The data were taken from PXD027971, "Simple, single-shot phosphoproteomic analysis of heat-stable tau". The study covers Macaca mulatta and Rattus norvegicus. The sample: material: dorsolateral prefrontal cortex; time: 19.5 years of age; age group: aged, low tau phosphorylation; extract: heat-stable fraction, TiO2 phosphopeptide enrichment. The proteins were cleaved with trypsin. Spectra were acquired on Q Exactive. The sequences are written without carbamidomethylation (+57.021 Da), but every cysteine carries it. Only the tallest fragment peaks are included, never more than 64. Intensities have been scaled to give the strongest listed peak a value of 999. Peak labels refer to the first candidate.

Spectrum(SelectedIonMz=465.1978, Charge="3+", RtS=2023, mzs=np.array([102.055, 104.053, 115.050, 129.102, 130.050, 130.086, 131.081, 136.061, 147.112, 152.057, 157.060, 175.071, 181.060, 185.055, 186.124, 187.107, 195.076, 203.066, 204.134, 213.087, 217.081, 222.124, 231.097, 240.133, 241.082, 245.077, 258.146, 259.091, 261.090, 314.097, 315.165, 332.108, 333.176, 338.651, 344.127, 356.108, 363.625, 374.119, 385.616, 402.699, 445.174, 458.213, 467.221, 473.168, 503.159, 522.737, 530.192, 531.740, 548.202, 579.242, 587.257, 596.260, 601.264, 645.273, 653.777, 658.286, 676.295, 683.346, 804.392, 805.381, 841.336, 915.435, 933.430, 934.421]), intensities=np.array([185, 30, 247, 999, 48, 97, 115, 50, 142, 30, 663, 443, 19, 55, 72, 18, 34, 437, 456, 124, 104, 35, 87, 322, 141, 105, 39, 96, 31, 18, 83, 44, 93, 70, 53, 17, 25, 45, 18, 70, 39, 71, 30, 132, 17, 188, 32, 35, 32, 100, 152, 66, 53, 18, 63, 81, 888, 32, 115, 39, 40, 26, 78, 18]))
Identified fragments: E immonium 102.06, M immonium 104.05, y1-H2O 129.10, y1-NH3 130.09, y1 147.11, a2 175.07, b2-H2O 185.06, y2-H2O 186.12, y2-NH3 187.11, b2 203.07, y2 204.13, internal PD 213.09, internal DE-CO 217.08, internal EE-CO 231.10, internal EK-H2O 240.13, internal EE-H2O 241.08, internal DE 245.08, internal EK 258.15, internal EE 259.09, internal ME 261.09, b3-H2O 314.10, y3-H2O 315.17, b3 332.11, y3 333.18, y6++ 338.65, internal PDM 344.13, internal DEE-H2O 356.11, internal DEE 374.12, y7++ 402.70, y8-H2O++ 458.21, y8++ 467.22, internal PDME 473.17, internal DEEE 503.16, y9-H2O++ 522.74, internal PDMEG 530.19, y9++ 531.74, y5 579.24, y10-H2O++ 587.26, y10++ 596.26, y11++ 653.78, y6-H2O 658.29, y6 676.30, y7 804.39, y8 933.43
Likeliest peptide: SDEEEKPDMEGK (confidence 99%)
PTMs: none | Chemical formula: C55H88N14O26S | Calculated monoisotopic mass: 1392.5715 Da | Mass error: +0.1 ppm | Share of listed intensity explained: 80% | Bonds covered: 10 of 11 | Observed mass: 1392.572 Da | Order not shown by the fragments: D8-M9